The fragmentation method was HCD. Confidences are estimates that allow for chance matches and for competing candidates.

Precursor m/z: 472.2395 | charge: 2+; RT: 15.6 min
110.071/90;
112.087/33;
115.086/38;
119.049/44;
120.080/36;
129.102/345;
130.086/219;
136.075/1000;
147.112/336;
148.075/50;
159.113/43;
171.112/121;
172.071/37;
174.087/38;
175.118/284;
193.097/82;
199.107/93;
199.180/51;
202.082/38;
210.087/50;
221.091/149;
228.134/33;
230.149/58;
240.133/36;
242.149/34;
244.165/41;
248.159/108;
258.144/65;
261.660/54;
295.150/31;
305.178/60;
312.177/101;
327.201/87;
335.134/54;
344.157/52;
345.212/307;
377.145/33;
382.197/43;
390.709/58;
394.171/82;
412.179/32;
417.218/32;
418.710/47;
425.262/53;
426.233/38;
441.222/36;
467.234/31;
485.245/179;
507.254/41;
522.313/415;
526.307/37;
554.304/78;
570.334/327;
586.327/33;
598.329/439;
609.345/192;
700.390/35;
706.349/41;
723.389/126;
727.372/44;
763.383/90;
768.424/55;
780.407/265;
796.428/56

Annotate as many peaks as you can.
- y1+, 175.118
- y2+, 312.177
- y3+, 425.262
- y4+, 522.313
- y4++, 261.660
- y5+, 609.345
- y5++, 305.178
- y6+, 723.389
- y7+, 780.407
- y7++, 390.709
- b2+, 221.091
- b3+, 335.134
- y2-NH3+, 295.150
- y7-NH3+, 763.383
- y7-NH3++, 382.197
- a2+, 193.097
- internal-GN, 172.071
- internal-NS-CO, 174.087
- internal-NS, 202.082
- immonium H, 110.071
- immonium R-NH3, 112.087
- immonium Y, 136.075

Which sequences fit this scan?
YGNSPLHR
Confidence: 99%

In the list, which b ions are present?
b2 and b3.

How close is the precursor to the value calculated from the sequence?
The computed m/z is 472.2409; the error is therefore -2.9 ppm.